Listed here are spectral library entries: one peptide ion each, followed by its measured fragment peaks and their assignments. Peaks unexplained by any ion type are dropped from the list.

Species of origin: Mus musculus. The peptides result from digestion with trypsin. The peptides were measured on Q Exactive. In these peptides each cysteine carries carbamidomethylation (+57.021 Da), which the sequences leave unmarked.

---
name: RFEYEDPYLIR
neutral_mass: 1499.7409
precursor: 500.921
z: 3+
mz_array: [112.087, 120.081, 136.076, 157.108, 158.091, 175.119, 233.128, 261.123, 271.176, 288.203, 304.177, 331.205, 374.208, 401.287, 405.224, 416.193, 433.219, 564.350, 568.287, 596.282, 644.378, 661.403, 697.330, 725.325, 776.429, 822.343, 823.328, 840.351]
intensity_array: [8, 19, 75, 7, 7, 56, 30, 21, 12, 25, 11, 42, 12, 75, 17, 8, 71, 78, 20, 53, 7, 100, 21, 35, 8, 6, 11, 61]
ann: ["immonium R-NH3", "immonium F", "immonium Y", "y1-H2O", "y1-NH3", "y1", "int(PY-CO)", "int(PY)", "y2-NH3", "y2", "b2", "y5²⁺", "int(PYL)", "y3", "a3", "b3-NH3", "b3", "y4", "a4", "b4", "y5-NH3", "y5", "a5", "b5", "y6", "b6-H2O", "b6-NH3", "b6"]
Confidence in the match: 99%

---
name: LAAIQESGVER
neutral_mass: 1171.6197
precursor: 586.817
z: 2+
mz_array: [84.045, 86.097, 101.071, 112.087, 157.133, 175.119, 185.128, 242.149, 256.165, 304.161, 393.690, 460.252, 547.283, 676.326, 786.373, 787.360, 804.384, 917.469, 988.504]
intensity_array: [7, 100, 11, 6, 74, 27, 84, 8, 62, 6, 11, 9, 26, 35, 6, 16, 54, 15, 17]
ann: ["immonium E-H2O", "immonium L/I", "immonium Q", "immonium R-NH3", "a2", "y1", "b2", "int(IQ)", "b3", "y2", "y7-H2O²⁺", "y4", "y5", "y6", "y7-H2O", "y7-NH3", "y7", "y8", "y9"]
Confidence in the match: 99%

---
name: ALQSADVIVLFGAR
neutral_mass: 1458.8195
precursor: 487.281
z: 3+
mz_array: [101.071, 120.081, 157.133, 158.092, 175.118, 185.128, 185.164, 205.097, 213.159, 233.164, 242.150, 261.159, 274.102, 286.151, 303.177, 313.186, 373.171, 400.218, 402.161, 433.219, 450.245, 563.329, 586.281, 662.397, 667.340, 775.479]
intensity_array: [19, 52, 38, 16, 49, 19, 26, 6, 16, 14, 8, 7, 15, 17, 51, 10, 10, 7, 11, 19, 100, 93, 16, 64, 9, 15]
ann: ["immonium Q", "immonium F", "a2", "y1-NH3", "y1", "b2", "int(VI-CO)", "int(FG)", "int(VI)", "int(LF-CO)", "int(LQ)", "int(LF)", "int(SAD)", "y3-NH3", "y3", "b3", "int(SADV)", "b4", "int(QSAD)", "y4-NH3", "y4", "y5", "b6", "y6", "b7-H2O", "y7"]
Confidence in the match: 99%